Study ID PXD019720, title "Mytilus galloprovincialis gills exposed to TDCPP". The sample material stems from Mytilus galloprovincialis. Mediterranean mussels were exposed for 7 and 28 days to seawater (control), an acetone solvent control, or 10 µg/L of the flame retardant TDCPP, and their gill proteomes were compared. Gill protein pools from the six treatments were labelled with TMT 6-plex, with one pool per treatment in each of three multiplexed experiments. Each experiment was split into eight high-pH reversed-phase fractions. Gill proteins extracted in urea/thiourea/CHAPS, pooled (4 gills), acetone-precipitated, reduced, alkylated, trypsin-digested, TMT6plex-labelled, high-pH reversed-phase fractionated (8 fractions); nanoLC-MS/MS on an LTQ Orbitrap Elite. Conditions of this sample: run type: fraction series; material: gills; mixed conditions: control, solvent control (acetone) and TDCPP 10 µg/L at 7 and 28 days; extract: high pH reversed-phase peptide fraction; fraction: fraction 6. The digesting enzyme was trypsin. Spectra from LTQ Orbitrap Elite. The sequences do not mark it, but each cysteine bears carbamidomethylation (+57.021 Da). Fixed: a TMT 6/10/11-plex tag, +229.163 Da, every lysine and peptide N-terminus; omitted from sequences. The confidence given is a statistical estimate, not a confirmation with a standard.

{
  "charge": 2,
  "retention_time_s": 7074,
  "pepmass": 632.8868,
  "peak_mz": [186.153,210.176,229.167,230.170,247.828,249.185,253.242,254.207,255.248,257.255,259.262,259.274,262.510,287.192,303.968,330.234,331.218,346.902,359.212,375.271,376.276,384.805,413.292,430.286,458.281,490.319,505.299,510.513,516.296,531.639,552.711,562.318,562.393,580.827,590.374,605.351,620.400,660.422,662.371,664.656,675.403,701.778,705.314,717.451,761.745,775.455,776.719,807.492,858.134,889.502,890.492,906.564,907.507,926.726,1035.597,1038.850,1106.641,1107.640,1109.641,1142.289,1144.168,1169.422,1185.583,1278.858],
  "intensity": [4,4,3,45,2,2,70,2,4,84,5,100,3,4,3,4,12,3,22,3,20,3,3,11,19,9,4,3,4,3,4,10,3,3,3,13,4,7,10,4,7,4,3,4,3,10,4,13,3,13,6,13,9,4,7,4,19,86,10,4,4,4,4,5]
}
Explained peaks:
ion	m/z
y1 +K	376.276
y2 +N	490.319
y4 +GL	660.422
y5 +F	807.492
y6 +V	906.564
b1 +E	359.212
b2 +V	458.281
b3 +F	605.351
b4 +G	662.371
b5 +L	775.455
b6 +N	889.502
a1	331.218
a2	430.286
intact tag	230.170
Candidate: EVFGLNK
Estimated probability: 0.99
Competing matches: none
Mass error: -0.2 ppm; Source protein: Collagen, type VI, alpha (MGAL_10B022863, A0A8B6H779); Precursor neutral mass: 1263.759 Da; Stretches of unproven order: none